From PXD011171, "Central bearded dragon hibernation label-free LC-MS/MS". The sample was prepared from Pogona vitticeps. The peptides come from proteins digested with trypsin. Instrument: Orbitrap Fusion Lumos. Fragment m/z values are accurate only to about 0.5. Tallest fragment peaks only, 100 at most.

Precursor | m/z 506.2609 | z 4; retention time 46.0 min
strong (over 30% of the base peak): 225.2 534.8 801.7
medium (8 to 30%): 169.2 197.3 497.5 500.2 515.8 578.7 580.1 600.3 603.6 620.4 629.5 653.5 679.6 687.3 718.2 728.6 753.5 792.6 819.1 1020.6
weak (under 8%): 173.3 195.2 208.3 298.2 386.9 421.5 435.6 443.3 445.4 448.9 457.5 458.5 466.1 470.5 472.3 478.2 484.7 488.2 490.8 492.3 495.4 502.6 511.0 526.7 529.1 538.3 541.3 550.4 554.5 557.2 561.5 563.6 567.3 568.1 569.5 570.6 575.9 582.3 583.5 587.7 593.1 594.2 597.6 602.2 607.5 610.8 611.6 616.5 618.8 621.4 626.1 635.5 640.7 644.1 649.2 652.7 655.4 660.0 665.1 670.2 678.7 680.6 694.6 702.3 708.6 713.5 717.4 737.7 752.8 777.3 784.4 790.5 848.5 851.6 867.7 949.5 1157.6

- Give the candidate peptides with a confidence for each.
  SHPVPAEFHATLDRSMVK (99%)

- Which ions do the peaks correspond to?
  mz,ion
225.2,b2+
500.2,b5-H2O+
534.8,y14+++
600.3,y16+++
620.4,y5+
621.4,y5+ 13C
718.2,b7+
792.6,y14-H2O++
801.7,y14++
848.5,y7+
949.5,y8+
1020.6,y9+
1157.6,y10+